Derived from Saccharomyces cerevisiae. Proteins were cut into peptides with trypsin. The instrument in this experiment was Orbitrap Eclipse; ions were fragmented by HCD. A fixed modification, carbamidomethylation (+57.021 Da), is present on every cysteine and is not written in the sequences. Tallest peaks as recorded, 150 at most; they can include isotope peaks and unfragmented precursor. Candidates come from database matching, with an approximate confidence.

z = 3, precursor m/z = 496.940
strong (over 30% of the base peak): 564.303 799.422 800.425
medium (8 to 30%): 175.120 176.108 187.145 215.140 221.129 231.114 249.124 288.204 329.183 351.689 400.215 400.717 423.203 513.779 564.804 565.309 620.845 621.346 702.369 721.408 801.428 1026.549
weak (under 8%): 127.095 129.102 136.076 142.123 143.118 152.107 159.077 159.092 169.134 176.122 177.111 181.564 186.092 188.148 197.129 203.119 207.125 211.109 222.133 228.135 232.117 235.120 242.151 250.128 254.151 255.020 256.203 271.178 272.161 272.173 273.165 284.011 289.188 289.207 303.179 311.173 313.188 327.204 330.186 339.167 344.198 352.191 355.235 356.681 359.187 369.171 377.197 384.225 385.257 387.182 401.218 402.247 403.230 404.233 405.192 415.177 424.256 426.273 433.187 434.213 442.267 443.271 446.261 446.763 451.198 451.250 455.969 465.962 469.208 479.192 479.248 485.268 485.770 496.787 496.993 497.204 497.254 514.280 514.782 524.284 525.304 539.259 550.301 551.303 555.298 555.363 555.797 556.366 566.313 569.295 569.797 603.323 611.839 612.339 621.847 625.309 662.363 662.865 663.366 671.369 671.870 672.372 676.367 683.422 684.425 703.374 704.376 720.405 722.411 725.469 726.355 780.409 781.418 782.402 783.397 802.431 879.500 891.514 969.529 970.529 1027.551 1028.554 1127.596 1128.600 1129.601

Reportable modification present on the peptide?
Yes (acetylation on K6).

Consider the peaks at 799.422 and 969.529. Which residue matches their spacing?
The spacing of 170.107 matches lysine (K) with acetylation, whose residue mass is 170.106.

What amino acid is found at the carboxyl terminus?
The residue is arginine (R).

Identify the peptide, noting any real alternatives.
FTLTGK[+42.0106]PHYVQR
Conf.: very strong

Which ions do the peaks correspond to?
- y1, 175.120
- y2, 303.179
- y3, 402.247
- y5, 702.369
- y5^2, 351.689
- y6, 799.422
- y6^2, 400.215
- y7, 969.529
- y7^2, 485.268
- y8, 1026.549
- y8^2, 513.779
- y9, 1127.596
- y9^2, 564.303
- y10^2, 620.845
- y11^2, 671.369
- b2, 249.124
- y6-17, 782.402
- y9-18^2, 555.298
- y10-18^2, 611.839
- y11-18^2, 662.363
- b2-18, 231.114
- b3-18, 344.198
- a2, 221.129
- int. TG, 159.077
- int. TL-28, 187.145
- int. TL-18, 197.129
- int. PH-28, 207.125
- int. TL, 215.140
- int. GK[+42.0106], 228.135
- int. PH, 235.120
- int. LTG-18, 254.151
- int. LTG, 272.161
- int. TGK[+42.0106]-18, 311.173
- int. TGK[+42.0106], 329.183
- int. LTGK[+42.0106], 442.267
- int. PHYV, 497.254
- int. PHYVQ, 625.309
- imm. Y, 136.076
- imm. K(ac), 143.118
- y1+i, 176.122
- int. TL-28+i, 188.148
- a2+i, 222.133
- b2-18+i, 232.117
- b2+i, 250.128
- int. LTG+i, 273.165
- int. TGK[+42.0106]+i, 330.186
- y5^2+i, 352.191
- y6^2+i, 400.717
- y6^2+2i, 401.218
- int. LTGK[+42.0106]+i, 443.271
- y7^2+i, 485.770
- y8^2+i, 514.280
- y8^2+2i, 514.782
- y9-18^2+i, 555.797
- y9^2+i, 564.804
- y9^2+2i, 565.309
- y10-18^2+i, 612.339
- y10^2+i, 621.346
- y10^2+2i, 621.847
- y11-18^2+i, 662.865
- y11-18^2+2i, 663.366
- y11^2+i, 671.870
- y11^2+2i, 672.372
- y5+i, 703.374
- y5+2i, 704.376
- y6+i, 800.425
- y6+2i, 801.428
- y6+3i, 802.431
- y7+i, 970.529
- y8+i, 1027.551
- y8+2i, 1028.554
- y9+i, 1128.600
- y9+2i, 1129.601

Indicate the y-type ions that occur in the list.
y1, y2, y3, y5, y6, y7, y8, y9, y10 and y11.

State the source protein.
CDP-diacylglycerol--serine O-phosphatidyltransferase (CHO1, P08456), residues 104 to 115.